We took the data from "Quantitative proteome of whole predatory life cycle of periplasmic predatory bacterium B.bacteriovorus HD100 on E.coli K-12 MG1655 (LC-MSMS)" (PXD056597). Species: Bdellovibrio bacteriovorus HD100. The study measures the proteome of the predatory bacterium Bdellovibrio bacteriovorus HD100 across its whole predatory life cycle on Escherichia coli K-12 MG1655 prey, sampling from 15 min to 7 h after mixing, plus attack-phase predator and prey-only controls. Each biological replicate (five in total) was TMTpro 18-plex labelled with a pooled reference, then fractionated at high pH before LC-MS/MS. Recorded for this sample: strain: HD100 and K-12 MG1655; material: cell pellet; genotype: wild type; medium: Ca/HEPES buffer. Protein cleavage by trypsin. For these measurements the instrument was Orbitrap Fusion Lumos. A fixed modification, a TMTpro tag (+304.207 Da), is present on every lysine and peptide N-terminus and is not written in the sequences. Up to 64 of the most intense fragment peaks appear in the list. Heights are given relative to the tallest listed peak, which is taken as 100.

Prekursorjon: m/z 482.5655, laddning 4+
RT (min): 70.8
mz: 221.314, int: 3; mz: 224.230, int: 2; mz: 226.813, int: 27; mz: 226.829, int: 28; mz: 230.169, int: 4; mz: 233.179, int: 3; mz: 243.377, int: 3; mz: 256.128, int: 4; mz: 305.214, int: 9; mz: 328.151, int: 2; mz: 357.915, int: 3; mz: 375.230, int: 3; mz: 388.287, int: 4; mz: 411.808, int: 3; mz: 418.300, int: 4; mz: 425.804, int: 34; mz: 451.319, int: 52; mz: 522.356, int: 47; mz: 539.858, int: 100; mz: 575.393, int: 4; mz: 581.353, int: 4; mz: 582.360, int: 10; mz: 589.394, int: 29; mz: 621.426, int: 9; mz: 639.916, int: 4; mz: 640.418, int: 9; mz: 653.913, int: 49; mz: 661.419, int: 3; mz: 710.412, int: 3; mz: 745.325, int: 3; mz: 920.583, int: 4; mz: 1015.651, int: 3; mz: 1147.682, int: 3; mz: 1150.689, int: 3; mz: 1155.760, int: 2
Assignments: 451.319 y1 | 522.356 y2 | 621.426 y3 | 418.300 b1 | 425.804 b2²⁺ | 539.858 b4²⁺ | 589.394 b5²⁺ | 653.913 b6²⁺ | 661.419 internal KLD | 305.214 intact tag
Likeliest peptide: LKLDVEVAK
Match confidence: confident
Other possibilities: n/a
Molecular formula: C70[13C]21H158N14[15N]6O23; Monoisotopic mass: 1926.2335 Da; Error: -0.3 ppm; Share of listed intensity explained: 71%; Bonds covered: 7 of 8; Order not shown by the fragments: L3-D4